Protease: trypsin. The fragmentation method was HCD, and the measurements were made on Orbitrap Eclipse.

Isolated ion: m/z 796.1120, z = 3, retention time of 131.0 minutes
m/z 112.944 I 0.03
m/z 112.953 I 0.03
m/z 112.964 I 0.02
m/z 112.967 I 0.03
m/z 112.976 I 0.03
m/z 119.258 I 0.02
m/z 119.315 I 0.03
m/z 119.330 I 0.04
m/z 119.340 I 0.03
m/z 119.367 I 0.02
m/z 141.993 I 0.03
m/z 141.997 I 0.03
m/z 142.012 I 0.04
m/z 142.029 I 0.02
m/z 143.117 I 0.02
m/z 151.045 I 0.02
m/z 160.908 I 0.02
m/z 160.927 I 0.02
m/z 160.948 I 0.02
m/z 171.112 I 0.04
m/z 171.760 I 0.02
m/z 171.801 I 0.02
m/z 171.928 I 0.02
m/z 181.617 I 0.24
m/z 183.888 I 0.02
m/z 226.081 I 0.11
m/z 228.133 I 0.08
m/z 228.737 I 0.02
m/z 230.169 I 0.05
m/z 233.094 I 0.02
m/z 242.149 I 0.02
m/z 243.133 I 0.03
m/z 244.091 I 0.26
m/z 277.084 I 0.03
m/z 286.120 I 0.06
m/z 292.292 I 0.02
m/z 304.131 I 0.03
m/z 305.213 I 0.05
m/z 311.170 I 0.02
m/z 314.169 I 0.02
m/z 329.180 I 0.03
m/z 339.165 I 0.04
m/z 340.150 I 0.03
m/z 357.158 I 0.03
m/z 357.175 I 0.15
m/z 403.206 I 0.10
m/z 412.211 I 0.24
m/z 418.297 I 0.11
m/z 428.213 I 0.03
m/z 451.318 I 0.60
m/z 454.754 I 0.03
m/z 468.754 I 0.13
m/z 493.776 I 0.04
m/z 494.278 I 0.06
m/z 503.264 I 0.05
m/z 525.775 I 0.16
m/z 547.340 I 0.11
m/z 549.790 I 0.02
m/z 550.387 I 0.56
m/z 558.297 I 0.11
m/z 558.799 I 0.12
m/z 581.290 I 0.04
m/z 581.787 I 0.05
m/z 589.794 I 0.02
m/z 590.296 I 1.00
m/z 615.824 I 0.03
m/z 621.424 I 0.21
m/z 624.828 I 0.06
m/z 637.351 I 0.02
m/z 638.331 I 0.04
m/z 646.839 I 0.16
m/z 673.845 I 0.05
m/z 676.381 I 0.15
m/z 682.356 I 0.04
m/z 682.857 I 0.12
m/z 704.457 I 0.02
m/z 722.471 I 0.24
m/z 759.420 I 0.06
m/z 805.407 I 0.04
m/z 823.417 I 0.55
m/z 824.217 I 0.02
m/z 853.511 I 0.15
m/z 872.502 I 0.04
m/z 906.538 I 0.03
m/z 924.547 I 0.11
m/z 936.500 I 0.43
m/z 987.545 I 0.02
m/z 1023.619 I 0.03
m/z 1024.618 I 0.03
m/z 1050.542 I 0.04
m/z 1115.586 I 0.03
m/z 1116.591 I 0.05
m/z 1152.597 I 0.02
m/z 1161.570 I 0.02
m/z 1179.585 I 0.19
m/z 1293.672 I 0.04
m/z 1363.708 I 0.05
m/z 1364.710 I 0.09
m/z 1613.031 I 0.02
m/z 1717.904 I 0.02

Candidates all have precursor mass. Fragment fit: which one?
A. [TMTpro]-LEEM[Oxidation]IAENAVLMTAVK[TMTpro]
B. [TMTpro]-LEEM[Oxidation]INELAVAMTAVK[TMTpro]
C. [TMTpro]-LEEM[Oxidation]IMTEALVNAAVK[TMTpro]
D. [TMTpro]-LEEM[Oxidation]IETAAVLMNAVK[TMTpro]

Best fit: B

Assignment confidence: 99%
Peak assignments: {"143.117": "internal AV-28", "171.112": "internal AV", "226.081": "internal NE-18", "228.133": "internal IN", "233.094": "internal MT", "242.149": "internal AVA", "243.133": "internal EL", "244.091": "internal NE", "277.084": "internal EM[Oxidation]", "286.120": "internal AMT-18", "304.131": "internal AMT", "305.213": "tag ion", "314.169": "internal ELA", "339.165": "internal INE-18", "357.175": "internal INE", "418.297": "b1", "428.213": "internal NELA", "451.318": "y1", "547.340": "b2", "550.387": "y2", "621.424": "y3", "676.381": "b3", "704.457": "y4-18", "722.471": "y4", "759.420": "b4-64", "805.407": "b4-18", "823.417": "b4", "853.511": "y5", "872.502": "b5-64", "906.538": "y6-18", "924.547": "y6", "936.500": "b5", "1023.619": "y7", "1024.618": "y7 M+1", "1050.542": "b6", "1115.586": "b7-64", "1161.570": "b7-18", "1179.585": "b7", "1363.708": "b9"}